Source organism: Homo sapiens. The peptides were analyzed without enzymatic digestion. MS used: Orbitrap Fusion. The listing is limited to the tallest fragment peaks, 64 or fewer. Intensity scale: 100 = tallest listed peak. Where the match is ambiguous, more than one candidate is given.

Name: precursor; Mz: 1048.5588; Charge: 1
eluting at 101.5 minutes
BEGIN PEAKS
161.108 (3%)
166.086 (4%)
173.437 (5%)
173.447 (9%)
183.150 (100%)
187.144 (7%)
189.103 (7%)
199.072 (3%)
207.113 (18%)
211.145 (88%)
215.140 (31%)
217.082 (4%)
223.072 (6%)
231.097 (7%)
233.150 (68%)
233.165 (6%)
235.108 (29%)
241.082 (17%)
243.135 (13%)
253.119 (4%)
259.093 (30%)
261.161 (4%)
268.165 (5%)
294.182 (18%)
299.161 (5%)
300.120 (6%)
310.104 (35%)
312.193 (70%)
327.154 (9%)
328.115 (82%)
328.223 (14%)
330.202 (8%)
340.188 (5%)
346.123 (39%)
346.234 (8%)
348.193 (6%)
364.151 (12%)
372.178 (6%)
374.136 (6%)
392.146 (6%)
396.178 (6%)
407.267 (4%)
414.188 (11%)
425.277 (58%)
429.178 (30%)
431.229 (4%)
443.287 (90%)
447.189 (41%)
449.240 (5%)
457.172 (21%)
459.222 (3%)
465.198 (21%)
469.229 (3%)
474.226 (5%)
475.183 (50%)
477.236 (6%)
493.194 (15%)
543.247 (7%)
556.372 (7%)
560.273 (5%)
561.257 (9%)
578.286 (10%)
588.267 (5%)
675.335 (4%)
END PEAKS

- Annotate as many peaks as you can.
  y4 = 443.287, internal-PLT = 312.193, y2 = 233.150, y4-H2O = 425.277, b4-H2O = 475.183, b3 = 346.123, y2-H2O = 215.140, b2 = 259.093, a4 = 465.198, internal-PLT-H2O = 294.182, b4 = 493.194, y3-H2O = 328.223, internal-ESF = 364.151, y3 = 346.234, a2 = 231.097, y5 = 556.372, internal-SFI = 348.193, internal-ESFI = 477.236, b5-H2O = 588.267

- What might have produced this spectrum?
  1. EESFIPLTI (secure, 99%)

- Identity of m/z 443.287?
  The peak at m/z 443.287 is the ion y4, which here means the last 4 residues (PLTI), charge 1+.